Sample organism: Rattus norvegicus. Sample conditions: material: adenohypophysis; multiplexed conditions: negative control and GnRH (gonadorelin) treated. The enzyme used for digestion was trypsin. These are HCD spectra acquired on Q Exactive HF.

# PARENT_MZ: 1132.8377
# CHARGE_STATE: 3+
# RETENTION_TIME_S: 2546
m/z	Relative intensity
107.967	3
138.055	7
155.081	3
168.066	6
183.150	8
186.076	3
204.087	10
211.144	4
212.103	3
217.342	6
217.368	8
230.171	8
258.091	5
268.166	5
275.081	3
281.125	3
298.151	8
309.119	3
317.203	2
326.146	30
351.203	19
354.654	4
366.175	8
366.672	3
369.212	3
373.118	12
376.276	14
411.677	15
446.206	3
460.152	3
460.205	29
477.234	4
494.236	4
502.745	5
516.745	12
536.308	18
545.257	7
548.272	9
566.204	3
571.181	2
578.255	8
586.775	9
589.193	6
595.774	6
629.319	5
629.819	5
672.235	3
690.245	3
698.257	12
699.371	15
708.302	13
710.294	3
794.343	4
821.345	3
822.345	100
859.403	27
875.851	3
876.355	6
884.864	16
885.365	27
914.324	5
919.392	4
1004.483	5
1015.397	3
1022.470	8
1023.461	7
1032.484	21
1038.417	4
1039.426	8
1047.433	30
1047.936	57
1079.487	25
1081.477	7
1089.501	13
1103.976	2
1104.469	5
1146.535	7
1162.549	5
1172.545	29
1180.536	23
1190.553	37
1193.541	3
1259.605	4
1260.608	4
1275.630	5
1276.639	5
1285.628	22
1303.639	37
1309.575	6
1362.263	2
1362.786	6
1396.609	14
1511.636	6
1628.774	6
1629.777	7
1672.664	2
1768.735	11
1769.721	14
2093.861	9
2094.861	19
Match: (tmt)-SC(cam)AC(cam)NPLGTIPGGNPC(cam)DSETGYC(cam)YC(cam)K(tmt) - 0.99
Mods: a TMT 6/10/11-plex tag on the N-terminus, carbamidomethylation on C2, carbamidomethylation on C4, carbamidomethylation on C16, carbamidomethylation on C23, carbamidomethylation on C25 and a TMT 6/10/11-plex tag on K26; Intensity explained: 70%; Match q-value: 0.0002; Precursor neutral mass: 3395.491 Da
Fragment assignments:
155.08 → int(PG)
183.15 → int(PL-CO)
211.14 → int(PL)
212.10 → int(NP)
230.17 → whole tag
258.09 → int(PC(cam))
268.17 → int(PLG)
275.08 → int(C(cam)N)
317.20 → b1
326.15 → int(PGGN)
369.21 → int(PLGT)
373.12 → int(PC(cam)D)
376.28 → y1
460.15 → int(PC(cam)DS)
477.23 → b2
536.31 → y2
548.27 → b3
589.19 → int(PC(cam)DSE)
690.25 → int(PC(cam)DSET)
699.37 → y3
708.30 → b4
822.35 → b5
859.40 → y4
875.85 → y12-H2O 2+
876.36 → y12-NH3 2+
884.86 → y12 2+
885.37 → y12 2+ M+1
919.39 → b6
1004.48 → a7
1022.47 → y5
1032.48 → b7
1047.43 → y16 2+
1047.94 → y16 2+ M+1
1079.49 → y6
1089.50 → b8
1103.98 → y17 2+
1104.47 → y17 2+ M+1
1172.55 → b9-H2O
1180.54 → y7
1190.55 → b9
1285.63 → b10-H2O
1303.64 → b10
1309.58 → y8
1396.61 → y9
1511.64 → y10
1628.77 → b14
1629.78 → b14 M+1
1768.74 → y12
2093.86 → y16
2094.86 → y16 M+1